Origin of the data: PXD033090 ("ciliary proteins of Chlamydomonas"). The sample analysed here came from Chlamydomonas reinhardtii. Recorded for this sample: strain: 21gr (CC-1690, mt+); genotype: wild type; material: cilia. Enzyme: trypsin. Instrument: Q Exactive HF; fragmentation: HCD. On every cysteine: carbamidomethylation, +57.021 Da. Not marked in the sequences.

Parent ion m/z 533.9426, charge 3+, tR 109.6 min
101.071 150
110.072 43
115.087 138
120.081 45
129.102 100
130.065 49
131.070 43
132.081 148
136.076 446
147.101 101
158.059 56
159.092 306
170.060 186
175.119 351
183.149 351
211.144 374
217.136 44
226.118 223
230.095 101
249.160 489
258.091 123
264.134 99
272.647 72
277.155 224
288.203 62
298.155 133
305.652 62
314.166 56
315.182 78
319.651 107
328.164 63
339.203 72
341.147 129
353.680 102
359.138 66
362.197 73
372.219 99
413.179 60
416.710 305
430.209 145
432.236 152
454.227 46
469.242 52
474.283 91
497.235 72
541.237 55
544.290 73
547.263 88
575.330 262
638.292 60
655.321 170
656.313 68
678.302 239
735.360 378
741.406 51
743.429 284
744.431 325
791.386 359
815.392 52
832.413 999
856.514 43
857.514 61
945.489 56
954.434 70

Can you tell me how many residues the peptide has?
12 residues long.

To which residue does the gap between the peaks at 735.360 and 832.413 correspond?
The observed gap, 97.053, agrees with the residue mass of proline (P), 97.053.

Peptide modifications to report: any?
No, there is none to report.

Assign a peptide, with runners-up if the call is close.
WKDPQLPCTWLR (0.99)

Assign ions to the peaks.
832.41 y(6); 735.36 y(5); 175.12 y(1); 159.09 W immonium; 416.71 y(6) 2+; 575.33 y(4); 655.32 b(5); 101.07 Q immonium; 430.21 b(3); 298.16 b(2)-NH3; 341.15 internal DPQ; 319.65 b(5)-NH3 2+; 264.13 b(4) 2+; 474.28 y(3); 315.18 b(2); 339.20 internal PQL; 359.14 internal PCT; 328.16 b(5) 2+; 288.20 y(2); 413.18 b(3)-NH3; 638.29 b(5)-NH3; 945.49 y(7); 815.39 y(6)-NH3; 469.24 internal KDPQ; 454.23 internal DPQL

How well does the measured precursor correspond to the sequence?
The mass error is +2.0 ppm, as the calculated m/z is 533.9415.

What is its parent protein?
Dynein alpha chain, flagellar outer arm (ODA11, Q39610), residues 2195 to 2206 (other genes whose proteins hold it: 1).